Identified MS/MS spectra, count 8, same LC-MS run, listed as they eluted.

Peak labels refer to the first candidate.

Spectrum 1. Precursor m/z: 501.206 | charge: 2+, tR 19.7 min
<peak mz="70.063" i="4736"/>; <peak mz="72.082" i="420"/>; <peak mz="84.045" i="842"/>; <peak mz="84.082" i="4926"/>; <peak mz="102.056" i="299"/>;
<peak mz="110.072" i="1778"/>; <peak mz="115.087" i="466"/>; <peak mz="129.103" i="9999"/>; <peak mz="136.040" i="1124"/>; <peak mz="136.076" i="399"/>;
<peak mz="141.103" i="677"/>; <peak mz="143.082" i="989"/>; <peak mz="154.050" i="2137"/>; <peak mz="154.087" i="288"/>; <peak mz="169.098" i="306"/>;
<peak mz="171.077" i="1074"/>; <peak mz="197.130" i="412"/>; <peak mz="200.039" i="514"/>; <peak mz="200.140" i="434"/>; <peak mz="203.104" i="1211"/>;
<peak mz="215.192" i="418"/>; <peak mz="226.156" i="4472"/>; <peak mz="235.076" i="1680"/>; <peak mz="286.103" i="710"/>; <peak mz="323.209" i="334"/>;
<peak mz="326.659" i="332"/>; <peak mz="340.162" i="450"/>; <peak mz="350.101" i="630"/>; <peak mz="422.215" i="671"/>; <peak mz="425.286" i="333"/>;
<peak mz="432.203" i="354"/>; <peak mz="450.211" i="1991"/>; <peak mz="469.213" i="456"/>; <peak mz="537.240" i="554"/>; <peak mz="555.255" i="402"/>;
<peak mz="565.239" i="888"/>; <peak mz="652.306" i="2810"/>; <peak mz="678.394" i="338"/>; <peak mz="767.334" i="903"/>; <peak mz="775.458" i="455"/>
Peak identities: 203.10 -> y2; 340.16 -> y3; 555.26 -> y6; 652.31 -> y7; 326.66 -> y7^2; 767.33 -> y8; 235.08 -> b2; 350.10 -> b3; 450.21 -> y5-H2O; 537.24 -> y6-H2O; 171.08 -> b2-CH4SO; 286.10 -> b3-CH4SO; 70.06 -> imm. P; 110.07 -> imm. H
Best hit: SM[Oxidation]DPSGAHPS - secure, 99%
Modifications: oxidation on M2
Calculated monoisotopic mass: 1000.3920 Da
Intensity explained: 37%
Backbone bonds with an ion: 5 of 9
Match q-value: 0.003
Observed mass: 1000.397 Da

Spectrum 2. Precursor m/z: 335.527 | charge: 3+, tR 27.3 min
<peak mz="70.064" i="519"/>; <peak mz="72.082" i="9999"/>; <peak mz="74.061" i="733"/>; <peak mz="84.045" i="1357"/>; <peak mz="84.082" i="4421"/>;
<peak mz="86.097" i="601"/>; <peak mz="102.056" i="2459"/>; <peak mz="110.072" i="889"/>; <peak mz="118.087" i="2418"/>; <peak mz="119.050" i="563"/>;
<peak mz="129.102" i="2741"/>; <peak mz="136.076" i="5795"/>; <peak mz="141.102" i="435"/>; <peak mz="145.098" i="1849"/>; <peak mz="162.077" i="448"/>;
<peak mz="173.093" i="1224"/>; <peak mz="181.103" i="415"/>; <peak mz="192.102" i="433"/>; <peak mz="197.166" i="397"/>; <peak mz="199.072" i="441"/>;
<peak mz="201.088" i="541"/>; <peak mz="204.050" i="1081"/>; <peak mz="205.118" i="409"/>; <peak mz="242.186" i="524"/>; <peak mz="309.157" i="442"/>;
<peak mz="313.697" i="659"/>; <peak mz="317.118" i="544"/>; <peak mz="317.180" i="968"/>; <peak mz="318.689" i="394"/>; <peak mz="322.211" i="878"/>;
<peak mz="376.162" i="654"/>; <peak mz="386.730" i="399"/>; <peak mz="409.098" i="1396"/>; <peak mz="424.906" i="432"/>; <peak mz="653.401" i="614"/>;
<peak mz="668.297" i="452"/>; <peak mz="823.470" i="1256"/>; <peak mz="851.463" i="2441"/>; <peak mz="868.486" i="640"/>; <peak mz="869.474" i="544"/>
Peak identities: 118.09 -> y1; 205.12 -> y2; 242.19 -> b2; 653.40 -> b6-H2O; 869.47 -> b8-H2O; 72.08 -> imm. V; 74.06 -> imm. T; 84.05 -> imm. E-H2O; 84.08 -> imm. K-NH3; 86.10 -> imm. L/I; 102.06 -> imm. E
Best hit: KLKETAESV - probable, 90%
Modifications: none
Calculated monoisotopic mass: 1003.5550 Da
Intensity explained: 45%
Backbone bonds with an ion: 3 of 8
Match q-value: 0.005
Observed mass: 1003.559 Da

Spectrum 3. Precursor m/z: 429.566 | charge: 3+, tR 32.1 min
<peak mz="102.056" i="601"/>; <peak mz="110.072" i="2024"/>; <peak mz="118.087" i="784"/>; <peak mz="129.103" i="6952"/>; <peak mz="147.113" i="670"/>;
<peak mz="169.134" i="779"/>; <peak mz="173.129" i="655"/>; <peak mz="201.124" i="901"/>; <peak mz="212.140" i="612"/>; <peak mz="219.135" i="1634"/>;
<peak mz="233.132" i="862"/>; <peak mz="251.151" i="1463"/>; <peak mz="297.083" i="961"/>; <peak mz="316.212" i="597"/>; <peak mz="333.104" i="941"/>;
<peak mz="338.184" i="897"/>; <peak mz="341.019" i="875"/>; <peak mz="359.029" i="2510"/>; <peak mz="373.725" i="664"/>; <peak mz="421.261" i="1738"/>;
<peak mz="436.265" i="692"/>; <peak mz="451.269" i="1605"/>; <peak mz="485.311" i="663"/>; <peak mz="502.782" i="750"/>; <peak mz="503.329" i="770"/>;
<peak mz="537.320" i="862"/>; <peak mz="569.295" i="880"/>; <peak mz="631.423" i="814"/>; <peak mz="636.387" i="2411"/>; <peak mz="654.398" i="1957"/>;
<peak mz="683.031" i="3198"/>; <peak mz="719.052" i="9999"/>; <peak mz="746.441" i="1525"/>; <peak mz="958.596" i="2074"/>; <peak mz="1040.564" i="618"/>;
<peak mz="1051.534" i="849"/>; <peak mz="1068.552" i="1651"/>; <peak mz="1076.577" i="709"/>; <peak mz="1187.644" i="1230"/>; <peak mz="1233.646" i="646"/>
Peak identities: 118.09 -> y1; 219.14 -> y2; 654.40 -> y6; 1068.55 -> b9; 201.12 -> y2-H2O; 338.18 -> y3-H2O; 451.27 -> y4-H2O; 636.39 -> y6-H2O; 212.14 -> b2-CH4SO; 569.30 -> b5-CH4SO; 1051.53 -> b9-NH3; 436.27 -> int(GKIH); 102.06 -> imm. E; 110.07 -> imm. H
Best hit: KM[Oxidation]IEDGKIHTV - probable, 90%
Modifications: oxidation on M2
Calculated monoisotopic mass: 1285.6700 Da
Intensity explained: 29%
Backbone bonds with an ion: 3 of 10
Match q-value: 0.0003
Observed mass: 1285.676 Da

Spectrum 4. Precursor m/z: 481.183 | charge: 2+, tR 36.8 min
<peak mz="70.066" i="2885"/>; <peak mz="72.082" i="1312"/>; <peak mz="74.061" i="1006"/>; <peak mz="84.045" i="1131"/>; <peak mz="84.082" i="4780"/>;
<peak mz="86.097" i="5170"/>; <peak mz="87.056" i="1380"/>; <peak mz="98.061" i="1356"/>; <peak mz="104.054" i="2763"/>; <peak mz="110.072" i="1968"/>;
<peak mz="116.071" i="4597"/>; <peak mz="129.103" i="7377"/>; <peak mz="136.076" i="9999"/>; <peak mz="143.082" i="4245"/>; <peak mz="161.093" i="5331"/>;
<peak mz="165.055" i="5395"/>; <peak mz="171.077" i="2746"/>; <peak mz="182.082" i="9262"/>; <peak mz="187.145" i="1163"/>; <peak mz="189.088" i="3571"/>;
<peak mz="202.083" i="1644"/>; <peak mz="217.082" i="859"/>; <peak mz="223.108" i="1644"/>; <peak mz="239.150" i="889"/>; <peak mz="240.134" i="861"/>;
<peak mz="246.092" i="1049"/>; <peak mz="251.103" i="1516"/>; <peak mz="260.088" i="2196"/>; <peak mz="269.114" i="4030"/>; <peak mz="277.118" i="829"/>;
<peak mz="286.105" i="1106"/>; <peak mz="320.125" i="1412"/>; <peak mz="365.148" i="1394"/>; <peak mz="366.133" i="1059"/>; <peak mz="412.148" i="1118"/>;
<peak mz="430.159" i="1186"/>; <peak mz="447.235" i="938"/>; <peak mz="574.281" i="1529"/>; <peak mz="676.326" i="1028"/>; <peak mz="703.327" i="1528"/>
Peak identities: 182.08 -> y1; 269.11 -> y2; 189.09 -> b2; 251.10 -> y2-H2O; 365.15 -> y3-H2O; 366.13 -> y3-NH3; 171.08 -> b2-H2O; 286.11 -> b3-H2O; 430.16 -> b5-H2O; 161.09 -> a2; 202.08 -> int(NS); 217.08 -> int(TD); 246.09 -> int(MN); 260.09 -> int(DGS); 74.06 -> imm. T; 87.06 -> imm. N; 104.05 -> imm. M; 136.08 -> imm. Y
Best hit: STDGSMNSY - probable, 90%
Modifications: none
Calculated monoisotopic mass: 960.3495 Da
Intensity explained: 49%
Backbone bonds with an ion: 3 of 8
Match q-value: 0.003
Observed mass: 960.351 Da

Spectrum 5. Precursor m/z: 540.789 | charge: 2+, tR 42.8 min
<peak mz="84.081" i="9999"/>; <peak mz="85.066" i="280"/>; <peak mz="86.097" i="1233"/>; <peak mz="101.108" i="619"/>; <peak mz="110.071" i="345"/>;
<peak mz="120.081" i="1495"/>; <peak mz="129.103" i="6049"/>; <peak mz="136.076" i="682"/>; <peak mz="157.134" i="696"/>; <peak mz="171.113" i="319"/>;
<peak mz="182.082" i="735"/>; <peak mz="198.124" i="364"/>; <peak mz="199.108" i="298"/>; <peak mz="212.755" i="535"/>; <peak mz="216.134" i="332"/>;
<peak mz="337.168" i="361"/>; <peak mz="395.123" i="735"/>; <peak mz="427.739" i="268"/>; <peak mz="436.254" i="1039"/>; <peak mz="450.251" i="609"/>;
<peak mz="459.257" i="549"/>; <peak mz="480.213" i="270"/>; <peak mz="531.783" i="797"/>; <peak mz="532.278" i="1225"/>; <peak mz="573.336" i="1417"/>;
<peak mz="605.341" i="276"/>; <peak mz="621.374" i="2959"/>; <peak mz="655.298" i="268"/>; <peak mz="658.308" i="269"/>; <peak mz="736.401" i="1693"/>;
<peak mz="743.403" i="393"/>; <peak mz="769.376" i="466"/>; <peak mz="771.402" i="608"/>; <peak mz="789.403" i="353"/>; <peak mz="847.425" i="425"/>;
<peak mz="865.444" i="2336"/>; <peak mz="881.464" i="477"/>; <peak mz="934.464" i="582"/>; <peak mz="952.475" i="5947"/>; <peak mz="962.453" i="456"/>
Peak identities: 182.08 -> y1; 621.37 -> y5; 736.40 -> y6; 865.44 -> y7; 952.48 -> y8; 216.13 -> b2; 337.17 -> b6^2; 450.25 -> b8^2; 934.46 -> y8-H2O; 198.12 -> b2-H2O; 199.11 -> b2-NH3; 101.11 -> a1; 531.78 -> precursor-H2O^2; 532.28 -> precursor-NH3^2; 84.08 -> imm. K-NH3; 86.10 -> imm. L/I; 136.08 -> imm. Y
Best hit: KSEDGRLIY - secure, 99%
Modifications: none
Calculated monoisotopic mass: 1079.5611 Da
Intensity explained: 63%
Backbone bonds with an ion: 6 of 8
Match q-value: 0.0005
Observed mass: 1079.563 Da

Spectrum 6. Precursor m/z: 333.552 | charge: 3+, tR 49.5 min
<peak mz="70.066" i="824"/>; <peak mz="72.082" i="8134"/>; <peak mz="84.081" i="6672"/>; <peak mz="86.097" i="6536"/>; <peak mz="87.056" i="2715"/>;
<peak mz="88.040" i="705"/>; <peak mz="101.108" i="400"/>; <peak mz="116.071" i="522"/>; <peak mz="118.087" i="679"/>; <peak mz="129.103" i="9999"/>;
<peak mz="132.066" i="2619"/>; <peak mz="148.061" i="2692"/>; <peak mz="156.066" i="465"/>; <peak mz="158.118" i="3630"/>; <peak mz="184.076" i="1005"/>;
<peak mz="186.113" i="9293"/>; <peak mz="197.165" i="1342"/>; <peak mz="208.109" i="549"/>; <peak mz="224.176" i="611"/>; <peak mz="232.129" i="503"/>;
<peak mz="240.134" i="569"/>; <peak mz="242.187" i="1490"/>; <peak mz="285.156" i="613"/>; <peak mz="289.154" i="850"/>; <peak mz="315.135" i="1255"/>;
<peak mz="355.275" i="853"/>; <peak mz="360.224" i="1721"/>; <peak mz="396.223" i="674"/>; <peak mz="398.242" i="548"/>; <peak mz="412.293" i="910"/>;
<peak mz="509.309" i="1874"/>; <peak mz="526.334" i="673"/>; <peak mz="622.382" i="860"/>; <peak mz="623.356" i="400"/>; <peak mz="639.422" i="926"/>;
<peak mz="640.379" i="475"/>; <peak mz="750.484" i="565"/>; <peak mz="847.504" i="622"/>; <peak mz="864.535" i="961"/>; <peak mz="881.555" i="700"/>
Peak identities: 118.09 -> y1; 232.13 -> y2; 360.22 -> y3; 242.19 -> b2; 355.28 -> b3; 412.29 -> b4; 526.33 -> b5; 639.42 -> b6; 881.56 -> b8; 224.18 -> b2-H2O; 509.31 -> b5-NH3; 750.48 -> b7-NH3; 864.54 -> b8-NH3; 101.11 -> a1; 285.16 -> int(LGN); 398.24 -> int(LLGN); 72.08 -> imm. V; 84.08 -> imm. K-NH3; 86.10 -> imm. L/I; 87.06 -> imm. N
Best hit: KLLGNIKNV - secure, 99%
Modifications: none
Calculated monoisotopic mass: 997.6284 Da
Intensity explained: 49%
Backbone bonds with an ion: 7 of 8
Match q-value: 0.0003
Observed mass: 997.634 Da

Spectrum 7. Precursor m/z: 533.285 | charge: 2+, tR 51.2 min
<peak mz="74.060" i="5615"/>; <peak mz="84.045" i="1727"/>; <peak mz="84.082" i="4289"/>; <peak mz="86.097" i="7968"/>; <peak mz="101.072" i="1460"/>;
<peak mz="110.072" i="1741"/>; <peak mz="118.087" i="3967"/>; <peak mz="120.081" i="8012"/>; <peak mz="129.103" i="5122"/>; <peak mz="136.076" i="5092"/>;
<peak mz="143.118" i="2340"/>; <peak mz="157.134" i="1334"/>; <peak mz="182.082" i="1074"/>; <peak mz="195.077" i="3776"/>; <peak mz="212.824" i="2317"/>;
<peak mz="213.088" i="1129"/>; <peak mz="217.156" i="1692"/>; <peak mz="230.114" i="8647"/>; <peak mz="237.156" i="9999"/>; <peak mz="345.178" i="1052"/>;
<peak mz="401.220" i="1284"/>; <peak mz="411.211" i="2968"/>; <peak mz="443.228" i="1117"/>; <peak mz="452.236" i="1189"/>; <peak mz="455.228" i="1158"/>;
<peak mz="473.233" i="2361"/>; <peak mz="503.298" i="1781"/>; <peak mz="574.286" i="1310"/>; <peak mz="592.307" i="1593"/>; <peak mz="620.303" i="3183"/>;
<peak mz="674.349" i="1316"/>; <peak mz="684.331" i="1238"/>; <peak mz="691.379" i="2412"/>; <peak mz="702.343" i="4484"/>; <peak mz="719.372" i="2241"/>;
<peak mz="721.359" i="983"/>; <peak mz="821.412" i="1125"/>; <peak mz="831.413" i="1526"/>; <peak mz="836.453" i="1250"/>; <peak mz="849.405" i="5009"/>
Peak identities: 118.09 -> y1; 217.16 -> y2; 836.45 -> y7; 230.11 -> b2; 574.29 -> b5; 702.34 -> b6; 849.41 -> b7; 213.09 -> b2-NH3; 684.33 -> b6-H2O; 74.06 -> a1; 674.35 -> a6; 821.41 -> a7; 345.18 -> int(SEK); 473.23 -> int(QSEK); 503.30 -> int(KQFV); 84.05 -> imm. E-H2O; 84.08 -> imm. K-NH3; 101.07 -> imm. Q; 120.08 -> imm. F
Best hit: TQSEKQFVV - secure, 99%
Modifications: none
Calculated monoisotopic mass: 1064.5502 Da
Intensity explained: 49%
Backbone bonds with an ion: 5 of 8
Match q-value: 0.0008
Observed mass: 1064.555 Da

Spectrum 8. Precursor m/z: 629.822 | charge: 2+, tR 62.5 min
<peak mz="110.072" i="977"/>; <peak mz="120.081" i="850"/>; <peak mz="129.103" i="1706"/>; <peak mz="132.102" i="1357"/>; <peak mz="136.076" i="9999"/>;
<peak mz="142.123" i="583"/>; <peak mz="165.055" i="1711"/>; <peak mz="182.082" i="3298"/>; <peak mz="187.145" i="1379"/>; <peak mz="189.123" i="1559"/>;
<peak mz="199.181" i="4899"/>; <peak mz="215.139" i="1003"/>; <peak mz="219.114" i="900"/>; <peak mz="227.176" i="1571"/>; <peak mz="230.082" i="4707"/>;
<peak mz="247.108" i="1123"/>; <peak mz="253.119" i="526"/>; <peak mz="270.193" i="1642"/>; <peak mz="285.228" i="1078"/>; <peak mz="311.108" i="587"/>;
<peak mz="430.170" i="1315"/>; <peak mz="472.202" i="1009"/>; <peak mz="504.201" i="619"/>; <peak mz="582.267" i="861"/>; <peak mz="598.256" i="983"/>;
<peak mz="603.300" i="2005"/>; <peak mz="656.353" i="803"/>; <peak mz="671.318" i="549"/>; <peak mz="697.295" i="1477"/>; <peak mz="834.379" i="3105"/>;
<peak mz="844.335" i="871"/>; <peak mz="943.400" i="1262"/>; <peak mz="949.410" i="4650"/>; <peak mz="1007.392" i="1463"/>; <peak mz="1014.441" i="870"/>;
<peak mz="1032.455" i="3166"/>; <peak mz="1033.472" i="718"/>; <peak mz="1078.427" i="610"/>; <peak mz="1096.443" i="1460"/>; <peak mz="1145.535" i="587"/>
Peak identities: 132.10 -> y1; 189.12 -> y2; 603.30 -> y6; 1032.46 -> y9; 227.18 -> b2; 199.18 -> a2; 430.17 -> int(YEH); 472.20 -> int(PETSG); 110.07 -> imm. H; 136.08 -> imm. Y
Best hit: LLYEHPETSGL - secure, 99%
Modifications: none
Calculated monoisotopic mass: 1257.6241 Da
Intensity explained: 40%
Backbone bonds with an ion: 4 of 10
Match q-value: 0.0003
Observed mass: 1257.629 Da

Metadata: Derived from Homo sapiens. Sample conditions: extract: MHC class I immunoprecipitated peptides. These peptides were analyzed without prior protease digestion. The instrument was orbitrap.